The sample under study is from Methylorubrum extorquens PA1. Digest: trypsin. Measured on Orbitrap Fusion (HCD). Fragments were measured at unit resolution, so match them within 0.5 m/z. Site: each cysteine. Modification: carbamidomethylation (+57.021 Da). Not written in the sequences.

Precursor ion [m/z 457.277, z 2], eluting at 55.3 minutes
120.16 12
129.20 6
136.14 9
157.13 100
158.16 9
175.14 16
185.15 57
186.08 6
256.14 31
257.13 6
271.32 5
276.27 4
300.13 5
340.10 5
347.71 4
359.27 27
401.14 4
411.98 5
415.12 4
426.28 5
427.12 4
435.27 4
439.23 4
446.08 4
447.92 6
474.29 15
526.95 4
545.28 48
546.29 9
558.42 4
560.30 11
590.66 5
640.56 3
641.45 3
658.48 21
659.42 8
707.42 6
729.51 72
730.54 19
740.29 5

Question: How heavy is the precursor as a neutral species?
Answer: Result 912.539 Da; calc: (m/z − 1.00728) × 2.

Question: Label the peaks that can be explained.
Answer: 157.13 a(2) or y(1)-18; 175.14 y(1); 185.15 b(2); 256.14 b(3); 359.27 y(3); 474.29 y(4); 545.28 y(5); 546.29 y(5) isotope; 658.48 y(6); 659.42 y(6) isotope; 729.51 y(7); 730.54 y(7) isotope

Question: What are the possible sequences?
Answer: AIALADLAR
Conf.: 0.99

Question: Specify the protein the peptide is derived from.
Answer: YdcF family protein (KEC54_16695, A0AAX3WPI3), residues 110 to 118; it is shared, with other genes numbering 2.